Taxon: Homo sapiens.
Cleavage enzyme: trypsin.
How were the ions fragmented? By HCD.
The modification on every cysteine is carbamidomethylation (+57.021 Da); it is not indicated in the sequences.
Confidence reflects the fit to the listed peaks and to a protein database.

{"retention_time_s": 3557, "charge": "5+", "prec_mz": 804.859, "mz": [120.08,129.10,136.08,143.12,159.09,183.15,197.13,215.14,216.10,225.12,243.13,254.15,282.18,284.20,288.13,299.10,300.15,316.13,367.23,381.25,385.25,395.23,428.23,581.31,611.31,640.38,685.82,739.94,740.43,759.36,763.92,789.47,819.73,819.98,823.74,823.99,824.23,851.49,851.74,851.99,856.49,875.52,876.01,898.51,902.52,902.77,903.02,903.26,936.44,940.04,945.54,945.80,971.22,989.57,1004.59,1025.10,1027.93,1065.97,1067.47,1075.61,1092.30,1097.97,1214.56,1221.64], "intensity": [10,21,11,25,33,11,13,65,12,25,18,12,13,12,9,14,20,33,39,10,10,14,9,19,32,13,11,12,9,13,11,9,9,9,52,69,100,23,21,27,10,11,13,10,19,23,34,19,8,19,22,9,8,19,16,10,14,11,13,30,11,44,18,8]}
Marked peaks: 215.14: a(2); 1097.97: y(30) 3+; 159.09: imm W; 1075.61: y(20) 2+; 225.12: b(2)-H2O; 129.10: y(1)-H2O; 300.15: b(3); 940.04: y(17) 2+; 989.57: y(18) 2+; 581.31: b(5)-H2O; 243.13: b(2); 395.23: b(4)-H2O; 1027.93: y(28) 3+; 876.01: y(16) 2+ isotope; 640.38: y(6); 282.18: int PLA; 284.20: int LGI; 739.94: y(13) 2+; 875.52: y(16) 2+; 136.08: imm Y; 1025.10: y(19) 2+; 381.25: int PLAV; 385.25: int TAVL; 428.23: y(4); 789.47: y(14) 2+; 971.22: y(26) 3+
Potential peptides:
1) ELGIWEPLAVKLQTYKTAVETAVLLLRIDDIVSGHK with an M+1 precursor 90%
Molecular formula: C185H304N46O53
Calculated mass: 4018.2507 Da
Bonds covered: 14 of 35
Species: Homo sapiens